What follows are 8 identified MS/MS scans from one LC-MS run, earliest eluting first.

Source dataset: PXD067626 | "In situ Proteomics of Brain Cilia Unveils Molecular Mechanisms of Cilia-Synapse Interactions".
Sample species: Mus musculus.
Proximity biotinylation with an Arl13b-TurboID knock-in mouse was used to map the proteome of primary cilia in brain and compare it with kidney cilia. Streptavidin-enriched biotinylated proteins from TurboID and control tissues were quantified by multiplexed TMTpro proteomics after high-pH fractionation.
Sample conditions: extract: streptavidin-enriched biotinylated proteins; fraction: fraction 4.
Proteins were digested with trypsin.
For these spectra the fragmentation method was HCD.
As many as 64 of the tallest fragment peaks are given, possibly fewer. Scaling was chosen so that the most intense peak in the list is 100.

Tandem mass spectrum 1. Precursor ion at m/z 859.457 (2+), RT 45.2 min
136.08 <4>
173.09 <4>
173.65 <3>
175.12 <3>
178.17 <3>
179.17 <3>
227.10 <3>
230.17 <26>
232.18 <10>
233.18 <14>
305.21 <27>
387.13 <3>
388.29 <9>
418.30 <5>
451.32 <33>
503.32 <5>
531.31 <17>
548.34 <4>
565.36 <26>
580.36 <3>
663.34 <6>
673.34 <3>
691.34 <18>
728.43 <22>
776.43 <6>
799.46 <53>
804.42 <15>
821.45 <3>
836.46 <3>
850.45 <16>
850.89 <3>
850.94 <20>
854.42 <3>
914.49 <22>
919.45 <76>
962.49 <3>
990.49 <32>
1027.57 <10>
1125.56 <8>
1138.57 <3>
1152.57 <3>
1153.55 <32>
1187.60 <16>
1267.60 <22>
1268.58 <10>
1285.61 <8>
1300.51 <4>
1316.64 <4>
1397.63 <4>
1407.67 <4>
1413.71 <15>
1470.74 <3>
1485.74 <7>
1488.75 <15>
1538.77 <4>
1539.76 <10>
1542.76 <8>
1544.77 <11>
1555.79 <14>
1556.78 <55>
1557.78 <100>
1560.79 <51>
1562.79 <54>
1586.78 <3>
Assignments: 136.08 [imm. Y] | 305.21 [tag ion] | 451.32 [y1] | 503.32 [a2] | 531.31 [b2] | 548.34 [y2-NH3] | 565.36 [y2] | 663.34 [a3] | 691.34 [b3] | 728.43 [y3] | 776.43 [a4] | 799.46 [y4] | 804.42 [b4] | 850.45 [p-H2O++] | 850.94 [p-NH3++] | 914.49 [y5] | 919.45 [b5] | 962.49 [a6] | 990.49 [b6] | 1027.57 [y6] | 1125.56 [a7] | 1153.55 [b7] | 1187.60 [y7] | 1267.60 [b8] | 1316.64 [y8]
Putative peptide: (tmtpro)-PEC(cam)LDAYNK(tmtpro) - confident, 99%
Modifications: a TMTpro tag on the N-terminus, carbamidomethylation on C3 and a TMTpro tag on K9 | Bond coverage: 8 of 8 | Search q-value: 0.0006 | Protein match: Protein NipSnap homolog 2 (Nipsnap2, O55126) | Protein's organism: Mus musculus | Observed mass: 1716.899 Da | Stretches of unproven order: none

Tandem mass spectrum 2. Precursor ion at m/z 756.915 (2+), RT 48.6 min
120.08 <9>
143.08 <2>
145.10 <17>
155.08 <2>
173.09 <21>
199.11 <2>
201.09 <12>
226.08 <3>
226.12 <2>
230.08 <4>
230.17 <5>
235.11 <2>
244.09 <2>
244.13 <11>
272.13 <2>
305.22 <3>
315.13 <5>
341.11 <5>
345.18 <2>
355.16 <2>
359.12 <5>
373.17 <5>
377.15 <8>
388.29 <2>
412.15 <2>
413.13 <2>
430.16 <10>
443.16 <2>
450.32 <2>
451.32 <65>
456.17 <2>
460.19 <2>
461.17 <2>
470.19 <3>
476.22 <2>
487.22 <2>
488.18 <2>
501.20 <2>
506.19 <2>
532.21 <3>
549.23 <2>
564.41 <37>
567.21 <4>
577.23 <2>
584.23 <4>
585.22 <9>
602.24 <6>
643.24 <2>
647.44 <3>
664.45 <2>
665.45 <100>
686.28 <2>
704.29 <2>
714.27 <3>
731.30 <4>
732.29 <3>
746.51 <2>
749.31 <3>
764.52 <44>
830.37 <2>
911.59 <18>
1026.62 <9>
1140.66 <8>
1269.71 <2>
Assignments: 120.08 [imm. F] | 143.08 [internal AA] | 145.10 [a2] | 155.08 [b2-H2O] | 173.09 [b2] | 201.09 [internal AE] | 226.08 [internal EN-H2O] | 226.12 [b3-H2O] | 230.08 [internal ND] | 244.09 [internal EN] | 244.13 [b3] | 272.13 [internal AAE] | 305.22 [tag ion] | 315.13 [internal AEN] | 341.11 [internal END-H2O] | 345.18 [a4] | 355.16 [b4-H2O] | 359.12 [internal END] | 373.17 [b4] | 377.15 [internal NDF] | 430.16 [internal AEND] | 451.32 [y1] | 470.19 [b5-NH3] | 476.22 [internal NDFV] | 487.22 [b5] | 506.19 [internal ENDF] | 564.41 [y2] | 584.23 [b6-H2O] | 585.22 [b6-NH3] | 602.24 [b6] | 647.44 [y3-H2O] | 665.45 [y3] | 731.30 [b7-H2O] | 732.29 [b7-NH3] | 746.51 [y4-H2O] | 749.31 [b7] | 764.52 [y4] | 830.37 [b8-H2O] | 911.59 [y5] | 1026.62 [y6] | 1140.66 [y7] | 1269.71 [y8]
Putative peptide: TAAENDFVTLK(tmtpro) - confident, 99%
Modifications: a TMTpro tag on K11 | Bond coverage: 9 of 10 | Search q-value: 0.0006 | Protein match: Keratin, type II cytoskeletal 2 epidermal (KRT2, P35908) | Protein's organism: Homo sapiens | Observed mass: 1511.815 Da | Stretches of unproven order: T1-A2

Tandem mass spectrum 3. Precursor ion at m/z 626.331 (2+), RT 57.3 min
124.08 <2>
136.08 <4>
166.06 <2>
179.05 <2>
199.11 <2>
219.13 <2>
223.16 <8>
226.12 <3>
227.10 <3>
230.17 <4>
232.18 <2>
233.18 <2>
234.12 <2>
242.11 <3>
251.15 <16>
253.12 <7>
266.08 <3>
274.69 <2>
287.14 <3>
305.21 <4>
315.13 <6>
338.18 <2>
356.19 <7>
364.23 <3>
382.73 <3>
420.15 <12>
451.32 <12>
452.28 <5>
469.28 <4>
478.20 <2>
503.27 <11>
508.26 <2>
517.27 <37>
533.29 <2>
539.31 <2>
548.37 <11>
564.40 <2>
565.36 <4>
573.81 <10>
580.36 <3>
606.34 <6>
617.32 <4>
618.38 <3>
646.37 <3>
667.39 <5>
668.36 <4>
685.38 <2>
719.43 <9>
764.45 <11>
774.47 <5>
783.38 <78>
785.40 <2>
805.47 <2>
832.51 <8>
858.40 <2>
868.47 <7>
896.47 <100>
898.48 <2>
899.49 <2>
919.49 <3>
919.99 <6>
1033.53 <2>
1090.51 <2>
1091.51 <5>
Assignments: 219.13 [y2] | 223.16 [internal LH-CO] | 251.15 [internal LH] | 305.21 [tag ion] | 338.18 [y3-H2O] | 356.19 [y3] | 364.23 [internal LHL] | 452.28 [b1] | 469.28 [y4] | 508.26 [b6-H2O++] | 517.27 [b6++] | 539.31 [b2] | 573.81 [b7++] | 617.32 [p-H2O++] | 668.36 [b3] | 783.38 [b4] | 868.47 [a5] | 896.47 [b5] | 1033.53 [b6]
Putative peptide: (tmtpro)-FSEDLHLS - confident, 99%
Modifications: a TMTpro tag on the N-terminus | Bond coverage: 7 of 7 | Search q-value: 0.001 | Protein match: Exocyst complex component 6B (Exoc6b, A6H5Z3) | Protein's organism: Mus musculus | Observed mass: 1250.647 Da | Stretches of unproven order: none

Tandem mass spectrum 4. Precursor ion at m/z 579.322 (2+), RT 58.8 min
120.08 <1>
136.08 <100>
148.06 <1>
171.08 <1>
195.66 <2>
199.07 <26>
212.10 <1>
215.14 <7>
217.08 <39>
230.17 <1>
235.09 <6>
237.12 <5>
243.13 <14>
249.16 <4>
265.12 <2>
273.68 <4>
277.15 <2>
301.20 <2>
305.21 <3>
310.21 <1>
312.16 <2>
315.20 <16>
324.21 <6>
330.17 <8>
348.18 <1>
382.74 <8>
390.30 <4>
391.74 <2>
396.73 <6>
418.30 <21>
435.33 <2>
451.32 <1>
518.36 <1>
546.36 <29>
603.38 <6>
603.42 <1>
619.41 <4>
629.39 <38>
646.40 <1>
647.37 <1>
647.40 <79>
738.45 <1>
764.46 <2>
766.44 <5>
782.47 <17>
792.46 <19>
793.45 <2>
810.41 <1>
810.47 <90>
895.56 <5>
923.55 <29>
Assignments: 136.08 [imm. Y] | 215.14 [internal LE-CO] | 217.08 [y2-H2O] | 235.09 [y2] | 237.12 [internal TY-CO] | 243.13 [internal LE] | 249.16 [internal YL-CO] | 265.12 [internal TY] | 277.15 [internal YL] | 305.21 [tag ion] | 330.17 [y3-H2O] | 348.18 [y3] | 390.30 [a1] | 418.30 [b1] | 518.36 [a2] | 546.36 [b2] | 619.41 [a3] | 629.39 [b3-H2O] | 647.40 [b3] | 782.47 [a4] | 792.46 [b4-H2O] | 793.45 [b4-NH3] | 810.47 [b4] | 895.56 [a5] | 923.55 [b5]
Putative peptide: (tmtpro)-IQTYLES - probable, 95%
Modifications: a TMTpro tag on the N-terminus | Bond coverage: 5 of 6 | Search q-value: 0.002 | Protein match: UMP-CMP kinase (Cmpk1, Q9DBP5) | Protein's organism: Mus musculus | Observed mass: 1156.629 Da | Stretches of unproven order: E6-S7

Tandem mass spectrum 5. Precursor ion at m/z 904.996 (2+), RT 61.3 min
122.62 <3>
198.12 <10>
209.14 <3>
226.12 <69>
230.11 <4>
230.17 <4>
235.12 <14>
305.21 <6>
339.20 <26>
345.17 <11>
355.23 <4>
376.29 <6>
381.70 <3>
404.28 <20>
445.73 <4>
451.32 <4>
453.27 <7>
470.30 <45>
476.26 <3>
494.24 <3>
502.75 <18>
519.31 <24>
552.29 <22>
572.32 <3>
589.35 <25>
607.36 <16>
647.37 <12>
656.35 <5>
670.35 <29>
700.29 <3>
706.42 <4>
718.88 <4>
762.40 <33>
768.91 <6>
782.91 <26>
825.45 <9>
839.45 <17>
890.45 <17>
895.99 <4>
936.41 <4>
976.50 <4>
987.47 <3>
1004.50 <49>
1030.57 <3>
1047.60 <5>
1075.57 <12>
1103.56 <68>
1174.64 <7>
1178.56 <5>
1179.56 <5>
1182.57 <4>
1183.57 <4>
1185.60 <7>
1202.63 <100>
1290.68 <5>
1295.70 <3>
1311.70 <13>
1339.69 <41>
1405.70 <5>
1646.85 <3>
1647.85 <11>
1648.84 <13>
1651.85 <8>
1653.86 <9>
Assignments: 198.12 [internal PQ-CO] | 226.12 [internal PQ] | 235.12 [internal HP] | 305.21 [tag ion] | 339.20 [internal PQL] | 355.23 [y3-H2O] | 376.29 [a1] | 404.28 [b1] | 453.27 [y4-NH3] | 470.30 [y4] | 476.26 [internal HPQL] | 519.31 [b2] | 607.36 [y5] | 647.37 [b3] | 670.35 [b9++] | 706.42 [y6] | 718.88 [b10++] | 762.40 [b4] | 782.91 [b11++] | 839.45 [b12++] | 890.45 [b5] | 895.99 [p-H2O++] | 976.50 [a6] | 987.47 [b6-NH3] | 1004.50 [b6] | 1030.57 [y9-NH3] | 1047.60 [y9] | 1075.57 [a7] | 1103.56 [b7] | 1174.64 [a8] | 1185.60 [b8-NH3] | 1202.63 [b8] | 1290.68 [y11] | 1311.70 [a9] | 1339.69 [b9] | 1405.70 [y12]
Putative peptide: (tmtpro)-VDQDQNVVHPQLL - confident, 99%
Modifications: a TMTpro tag on the N-terminus | Bond coverage: 12 of 12 | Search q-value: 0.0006 | Protein match: Solute carrier family 12 member 5 (Slc12a5, Q91V14) | Protein's organism: Mus musculus | Observed mass: 1807.977 Da | Stretches of unproven order: none

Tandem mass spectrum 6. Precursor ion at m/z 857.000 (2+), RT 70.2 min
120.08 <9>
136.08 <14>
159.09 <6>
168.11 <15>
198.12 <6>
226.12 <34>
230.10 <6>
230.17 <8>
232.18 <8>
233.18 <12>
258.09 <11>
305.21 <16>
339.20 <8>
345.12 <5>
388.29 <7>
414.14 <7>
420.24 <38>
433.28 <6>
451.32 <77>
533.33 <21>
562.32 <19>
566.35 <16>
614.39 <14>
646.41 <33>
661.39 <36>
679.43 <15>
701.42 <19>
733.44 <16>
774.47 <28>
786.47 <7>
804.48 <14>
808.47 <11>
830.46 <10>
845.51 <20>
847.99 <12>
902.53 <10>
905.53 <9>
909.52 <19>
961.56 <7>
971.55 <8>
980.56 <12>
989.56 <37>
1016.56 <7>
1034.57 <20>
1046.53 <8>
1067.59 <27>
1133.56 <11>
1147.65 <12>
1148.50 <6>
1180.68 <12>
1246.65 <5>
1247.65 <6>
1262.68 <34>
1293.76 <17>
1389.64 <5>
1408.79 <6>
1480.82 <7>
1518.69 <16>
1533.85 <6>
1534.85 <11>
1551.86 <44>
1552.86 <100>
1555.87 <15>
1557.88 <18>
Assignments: 305.21 [tag ion] | 420.24 [b1] | 451.32 [y1] | 533.33 [b2] | 566.35 [y2] | 646.41 [b3] | 679.43 [y3] | 733.44 [b4] | 786.47 [b5-H2O] | 804.48 [b5] | 808.47 [y4] | 847.99 [p-H2O++] | 905.53 [b6] | 909.52 [y5] | 980.56 [y6] | 1016.56 [b7-H2O] | 1034.57 [b7] | 1067.59 [y7] | 1147.65 [b8] | 1180.68 [y8] | 1262.68 [b9] | 1293.76 [y9]
Putative peptide: (tmtpro)-DLLSATELDK(tmtpro) - confident, 99%
Modifications: a TMTpro tag on the N-terminus and a TMTpro tag on K10 | Bond coverage: 9 of 9 | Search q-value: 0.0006 | Protein match: Cytoplasmic dynein 1 heavy chain 1 (Dync1h1, Q9JHU4) | Protein's organism: Mus musculus | Observed mass: 1711.985 Da | Stretches of unproven order: none

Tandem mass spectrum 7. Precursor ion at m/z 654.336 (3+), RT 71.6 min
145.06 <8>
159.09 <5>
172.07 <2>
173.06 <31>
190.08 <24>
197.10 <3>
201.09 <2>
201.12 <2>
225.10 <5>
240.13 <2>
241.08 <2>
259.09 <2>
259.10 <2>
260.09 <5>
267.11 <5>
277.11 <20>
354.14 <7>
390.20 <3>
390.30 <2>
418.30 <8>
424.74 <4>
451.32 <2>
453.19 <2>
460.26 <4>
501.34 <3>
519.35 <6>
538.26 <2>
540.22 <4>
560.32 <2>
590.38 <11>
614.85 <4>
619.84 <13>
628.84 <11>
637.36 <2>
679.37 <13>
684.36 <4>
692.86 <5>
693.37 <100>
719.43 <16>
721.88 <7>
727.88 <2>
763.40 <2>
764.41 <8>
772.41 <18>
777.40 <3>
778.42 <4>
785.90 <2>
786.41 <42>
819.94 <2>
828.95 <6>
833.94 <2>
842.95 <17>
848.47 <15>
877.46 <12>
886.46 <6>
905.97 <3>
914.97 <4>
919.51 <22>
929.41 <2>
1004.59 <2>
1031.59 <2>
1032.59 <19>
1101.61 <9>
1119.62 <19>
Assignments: 145.06 [internal SG] | 159.09 [imm. W] | 172.07 [y2-H2O] | 173.06 [y2-NH3] | 190.08 [y2] | 197.10 [internal SH-CO] | 201.09 [internal AE] | 201.12 [internal IS] | 225.10 [internal SH] | 241.08 [internal EE-H2O] | 259.09 [internal EE] | 259.10 [y3-H2O] | 260.09 [y3-NH3] | 267.11 [internal HE] | 277.11 [y3] | 354.14 [internal SHE] | 390.20 [y4] | 390.30 [a1] | 418.30 [b1] | 453.19 [internal HEW] | 501.34 [b2-H2O] | 519.35 [b2] | 540.22 [internal SHEW] | 590.38 [b3] | 619.84 [b9-H2O++] | 628.84 [b9++] | 684.36 [b10-H2O++] | 693.37 [b10++] | 719.43 [b4] | 777.40 [b11-H2O++] | 786.41 [b11++] | 833.94 [b12-H2O++] | 842.95 [b12++] | 848.47 [b5] | 877.46 [b13-H2O++] | 886.46 [b13++] | 905.97 [b14-H2O++] | 914.97 [b14++] | 919.51 [b6] | 929.41 [y8] | 1004.59 [a7] | 1032.59 [b7] | 1101.61 [b8-H2O] | 1119.62 [b8]
Putative peptide: (tmtpro)-ITAEEAISHEWISGN - confident, 99%
Modifications: a TMTpro tag on the N-terminus | Bond coverage: 14 of 14 | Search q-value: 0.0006 | Protein match: CaM kinase-like vesicle-associated protein (Camkv, Q3UHL1) | Protein's organism: Mus musculus | Observed mass: 1959.986 Da | Stretches of unproven order: none

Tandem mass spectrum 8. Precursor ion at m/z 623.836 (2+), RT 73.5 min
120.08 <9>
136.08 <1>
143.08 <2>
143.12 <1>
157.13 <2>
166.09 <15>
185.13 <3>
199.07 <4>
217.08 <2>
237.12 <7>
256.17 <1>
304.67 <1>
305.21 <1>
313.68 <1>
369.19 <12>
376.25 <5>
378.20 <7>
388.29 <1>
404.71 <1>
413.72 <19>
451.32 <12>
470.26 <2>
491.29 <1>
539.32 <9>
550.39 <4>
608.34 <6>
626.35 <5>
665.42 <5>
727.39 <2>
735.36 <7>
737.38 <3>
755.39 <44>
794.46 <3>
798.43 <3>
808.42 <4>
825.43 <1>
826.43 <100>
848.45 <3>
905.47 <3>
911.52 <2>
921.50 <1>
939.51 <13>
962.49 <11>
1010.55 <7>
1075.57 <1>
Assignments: 120.08 [imm. F] | 136.08 [imm. Y] | 143.08 [internal AA] | 157.13 [internal AL-CO] | 166.09 [y1] | 185.13 [internal AL] | 199.07 [internal SE-H2O] | 217.08 [internal SE] | 237.12 [y2] | 256.17 [internal ALA] | 305.21 [tag ion] | 376.25 [b1] | 539.32 [b2] | 608.34 [b3-H2O] | 626.35 [b3] | 727.39 [a4] | 737.38 [b4-H2O] | 755.39 [b4] | 798.43 [a5] | 808.42 [b5-H2O] | 826.43 [b5] | 911.52 [a6] | 921.50 [b6-H2O] | 939.51 [b6] | 1010.55 [b7]
Putative peptide: (tmtpro)-AYSEALAAF - confident, 99%
Modifications: a TMTpro tag on the N-terminus | Bond coverage: 8 of 8 | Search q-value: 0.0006 | Observed mass: 1245.657 Da | Stretches of unproven order: none